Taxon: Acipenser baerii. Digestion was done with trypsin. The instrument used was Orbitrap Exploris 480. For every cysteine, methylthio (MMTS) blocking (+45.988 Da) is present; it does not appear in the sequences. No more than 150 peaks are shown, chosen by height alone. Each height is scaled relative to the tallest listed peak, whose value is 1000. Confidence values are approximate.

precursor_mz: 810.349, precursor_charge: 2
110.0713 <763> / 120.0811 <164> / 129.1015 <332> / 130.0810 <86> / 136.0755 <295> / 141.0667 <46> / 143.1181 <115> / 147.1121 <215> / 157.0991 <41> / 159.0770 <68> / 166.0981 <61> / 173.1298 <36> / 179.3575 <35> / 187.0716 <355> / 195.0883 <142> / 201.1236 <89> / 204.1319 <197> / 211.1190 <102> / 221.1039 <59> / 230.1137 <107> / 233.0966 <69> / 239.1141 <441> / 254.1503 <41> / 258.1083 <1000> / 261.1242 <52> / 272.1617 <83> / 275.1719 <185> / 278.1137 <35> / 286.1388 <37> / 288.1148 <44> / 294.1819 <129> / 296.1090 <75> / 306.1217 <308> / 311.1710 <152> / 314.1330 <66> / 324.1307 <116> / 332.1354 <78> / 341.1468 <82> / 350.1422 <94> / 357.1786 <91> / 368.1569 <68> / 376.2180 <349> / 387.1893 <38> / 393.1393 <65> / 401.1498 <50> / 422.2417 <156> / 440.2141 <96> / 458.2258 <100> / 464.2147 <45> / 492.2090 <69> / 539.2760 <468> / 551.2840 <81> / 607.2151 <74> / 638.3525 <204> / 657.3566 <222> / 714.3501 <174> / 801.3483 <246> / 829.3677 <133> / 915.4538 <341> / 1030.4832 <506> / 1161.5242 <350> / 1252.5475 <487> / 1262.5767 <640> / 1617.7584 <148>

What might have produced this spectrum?
1. HTEPYYDYEGAFK (firm)

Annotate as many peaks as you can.
y1 147.1121, y2 294.1819, y4 422.2417, y5 551.2840, y6 714.3501, y7 829.3677, y10 1252.5475, b2 239.1141, b3 368.1569, y1-H2O 129.1015, b2-H2O 221.1039, b3-H2O 350.1422, a2 211.1190, precursor-H2O^2+ 801.3483, internal EGA 258.1083, H immonium 110.0713, F immonium 120.0811, Y immonium 136.0755

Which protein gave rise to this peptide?
Serotransferrin-2 (tf2, A0AAD8DEM1, Acipenser oxyrinchus), residues 197 to 209.

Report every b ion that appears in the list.
b2 and b3.